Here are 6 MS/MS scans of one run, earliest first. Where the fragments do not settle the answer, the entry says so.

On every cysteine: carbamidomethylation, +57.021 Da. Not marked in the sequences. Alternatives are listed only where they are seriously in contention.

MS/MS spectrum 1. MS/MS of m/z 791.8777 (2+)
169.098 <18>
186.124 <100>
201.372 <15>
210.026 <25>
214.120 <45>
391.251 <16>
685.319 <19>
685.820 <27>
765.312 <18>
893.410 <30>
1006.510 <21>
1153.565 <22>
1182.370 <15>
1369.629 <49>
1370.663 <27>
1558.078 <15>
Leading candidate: NVSEFLKDENMEK
Certainty: probable
Close rivals: n/a
Monoisotopic mass: 1581.7345 Da; Bond coverage: 4 of 12; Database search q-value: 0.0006
Peak assignments: 765.31 -> y(6); 893.41 -> y(7); 1153.57 -> y(9); 1369.63 -> y(11); 685.32 -> y(11)++; 214.12 -> b(2); 186.12 -> a(2); 685.82 -> y(11)++ M+1

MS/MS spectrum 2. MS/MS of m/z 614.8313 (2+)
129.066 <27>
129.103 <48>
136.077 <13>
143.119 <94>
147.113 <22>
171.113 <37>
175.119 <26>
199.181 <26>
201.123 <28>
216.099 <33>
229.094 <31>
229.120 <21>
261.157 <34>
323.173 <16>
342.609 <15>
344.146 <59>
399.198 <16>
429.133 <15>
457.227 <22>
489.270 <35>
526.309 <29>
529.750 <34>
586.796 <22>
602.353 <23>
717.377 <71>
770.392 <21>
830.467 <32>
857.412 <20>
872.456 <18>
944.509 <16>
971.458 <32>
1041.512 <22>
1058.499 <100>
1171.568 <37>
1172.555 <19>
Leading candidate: AVNNIDIDINK
Certainty: confident
Close rivals: n/a
Monoisotopic mass: 1227.6459 Da; Bond coverage: 8 of 10; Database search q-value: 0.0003
Peak assignments: 147.11 -> y(1); 261.16 -> y(2); 489.27 -> y(4); 602.35 -> y(5); 717.38 -> y(6); 830.47 -> y(7); 944.51 -> y(8); 171.11 -> b(2); 399.20 -> b(4); 129.10 -> y(1)-H2O; 143.12 -> a(2); 344.15 -> DID internal
Looks chimeric with: TNDDLLLSNSEDHTIR (3+), giving 175.12 -> y(1); 216.10 -> b(2); 526.31 -> y(4); 857.41 -> y(7); 971.46 -> y(8); 1171.57 -> y(10)

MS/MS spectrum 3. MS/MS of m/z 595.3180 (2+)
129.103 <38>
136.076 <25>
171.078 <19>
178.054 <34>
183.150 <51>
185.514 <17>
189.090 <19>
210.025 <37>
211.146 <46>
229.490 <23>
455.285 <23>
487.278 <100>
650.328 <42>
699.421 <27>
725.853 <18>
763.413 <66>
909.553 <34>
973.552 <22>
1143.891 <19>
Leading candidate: TDPLIM(ox)NTIR
Certainty: probable
Close rivals: n/a
Monoisotopic mass: 1188.6173 Da; Bond coverage: 3 of 9; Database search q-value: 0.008
Peak assignments: 650.33 -> y(5); 763.41 -> y(6); 973.55 -> y(8); 487.28 -> y(8)++; 909.55 -> y(8)-CH4SO; 189.09 -> a(2)

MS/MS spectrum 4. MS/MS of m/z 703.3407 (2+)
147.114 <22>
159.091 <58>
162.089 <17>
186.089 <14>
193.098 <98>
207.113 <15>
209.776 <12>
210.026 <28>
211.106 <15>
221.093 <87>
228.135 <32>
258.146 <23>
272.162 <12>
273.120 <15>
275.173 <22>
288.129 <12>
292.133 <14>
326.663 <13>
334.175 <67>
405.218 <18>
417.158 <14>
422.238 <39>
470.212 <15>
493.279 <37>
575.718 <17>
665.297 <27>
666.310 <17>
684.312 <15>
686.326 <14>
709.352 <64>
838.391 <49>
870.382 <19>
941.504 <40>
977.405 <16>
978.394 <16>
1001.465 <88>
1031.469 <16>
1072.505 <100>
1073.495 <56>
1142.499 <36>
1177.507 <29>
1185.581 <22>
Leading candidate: GYIAYESEAFQK
Certainty: confident
Close rivals: n/a
Monoisotopic mass: 1404.6561 Da; Bond coverage: 9 of 11; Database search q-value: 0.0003
Peak assignments: 147.11 -> y(1); 275.17 -> y(2); 422.24 -> y(3); 493.28 -> y(4); 709.35 -> y(6); 838.39 -> y(7); 1001.47 -> y(8); 1072.51 -> y(9); 1185.58 -> y(10); 221.09 -> b(2); 334.18 -> b(3); 405.22 -> b(4); 258.15 -> y(2)-NH3; 666.31 -> y(11)-NH3++; 193.10 -> a(2)

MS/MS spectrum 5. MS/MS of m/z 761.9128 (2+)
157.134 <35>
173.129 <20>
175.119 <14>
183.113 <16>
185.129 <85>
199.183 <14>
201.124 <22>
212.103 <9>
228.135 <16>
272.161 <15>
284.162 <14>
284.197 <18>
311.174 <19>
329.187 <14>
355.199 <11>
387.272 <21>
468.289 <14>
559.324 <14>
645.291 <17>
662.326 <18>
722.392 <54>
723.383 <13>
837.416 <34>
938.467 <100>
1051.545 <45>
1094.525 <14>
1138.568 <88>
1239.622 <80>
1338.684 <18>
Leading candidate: IAVTSLTDYGDVIR
Certainty: confident
Close rivals: n/a
Monoisotopic mass: 1521.8039 Da; Bond coverage: 10 of 13; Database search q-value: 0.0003
Peak assignments: 175.12 -> y(1); 387.27 -> y(3); 559.32 -> y(5); 722.39 -> y(6); 837.42 -> y(7); 938.47 -> y(8); 1051.55 -> y(9); 1138.57 -> y(10); 1239.62 -> y(11); 1338.68 -> y(12); 185.13 -> b(2); 284.20 -> b(3); 157.13 -> a(2); 173.13 -> VT-CO internal; 183.11 -> VT-H2O internal; 201.12 -> VT internal; 272.16 -> AVT internal

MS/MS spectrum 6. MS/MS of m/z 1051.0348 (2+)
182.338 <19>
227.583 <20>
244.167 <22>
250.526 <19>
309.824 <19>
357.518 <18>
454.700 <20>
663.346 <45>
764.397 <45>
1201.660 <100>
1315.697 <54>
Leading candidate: INDSNEINPLNITPLYDR
Certainty: possible
Close rivals: n/a
Peak assignments: 663.35 -> y(5); 764.40 -> y(6); 1201.66 -> y(10); 1315.70 -> y(11)

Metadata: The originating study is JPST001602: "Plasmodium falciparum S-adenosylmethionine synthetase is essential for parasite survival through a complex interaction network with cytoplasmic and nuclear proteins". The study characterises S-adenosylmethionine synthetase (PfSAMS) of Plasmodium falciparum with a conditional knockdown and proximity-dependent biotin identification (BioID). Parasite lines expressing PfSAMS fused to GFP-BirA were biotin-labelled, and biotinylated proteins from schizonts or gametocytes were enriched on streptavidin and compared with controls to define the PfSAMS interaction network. Conditions of this sample: organism: Plasmodium falciparum; strain: NF54; extract: streptavidin pull-down of biotinylated proteins; method: nanoLC-MS/MS Orbitrap Exploris 480 DDA positive mode. Proteolysis was carried out with trypsin. The spectra were recorded with HCD fragmentation.